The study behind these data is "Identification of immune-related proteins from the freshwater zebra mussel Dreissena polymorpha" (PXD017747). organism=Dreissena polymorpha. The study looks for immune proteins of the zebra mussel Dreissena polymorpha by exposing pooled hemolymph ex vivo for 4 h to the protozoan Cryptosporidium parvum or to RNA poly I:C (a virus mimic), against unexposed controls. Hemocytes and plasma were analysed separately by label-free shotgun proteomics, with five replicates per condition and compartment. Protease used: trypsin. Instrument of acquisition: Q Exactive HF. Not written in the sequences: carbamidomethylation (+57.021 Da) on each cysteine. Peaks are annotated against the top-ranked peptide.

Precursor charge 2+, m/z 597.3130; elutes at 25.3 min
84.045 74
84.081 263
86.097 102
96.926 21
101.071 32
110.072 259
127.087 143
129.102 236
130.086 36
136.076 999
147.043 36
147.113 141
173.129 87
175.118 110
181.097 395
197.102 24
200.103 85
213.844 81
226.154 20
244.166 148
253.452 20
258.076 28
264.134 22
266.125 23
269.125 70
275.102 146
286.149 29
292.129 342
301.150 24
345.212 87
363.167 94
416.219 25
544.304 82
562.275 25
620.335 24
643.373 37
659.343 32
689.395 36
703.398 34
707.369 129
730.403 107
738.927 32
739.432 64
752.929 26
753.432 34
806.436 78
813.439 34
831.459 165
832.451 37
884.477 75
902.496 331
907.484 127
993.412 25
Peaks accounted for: 147.113 (y1+ +K); 244.166 (y2+ +P); 345.212 (y3+ +T); 544.304 (y5+ +AQ); 643.373 (y6+ +V); 730.403 (y7+ +S); 831.459 (y8+ +T); 902.496 (y9+ +A); 292.129 (b2+ +YQ); 363.167 (b3+ +A); 129.102 (y1-H2O+); 130.086 (y1-NH3+); 226.154 (y2-H2O+); 813.439 (y8-H2O+); 884.477 (y9-H2O+); 275.102 (b2-NH3+); 264.134 (a2+); 200.103 (int. QA); 301.150 (int. QAT); 84.045 (imm. Q-NH3); 84.081 (imm. K-NH3); 101.071 (imm. Q); 136.076 (imm. Y)
Match: YQATSVAQTPK
Conf.: very strong, 99%
Could also be: none found
Molecular formula: C52H84N14O18; Calculated monoisotopic mass: 1192.6088 Da; Error: +2.2 ppm; Intensity explained: 62%; Bond coverage: 8 of 10; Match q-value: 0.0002; Protein match: Dolichyl-diphosphooligosaccharide--protein glycosyltransferase subunit KCP2 (DPMN_113852, A0A9D4QR71); Protein's organism: Dreissena polymorpha; Measured neutral mass: 1192.611 Da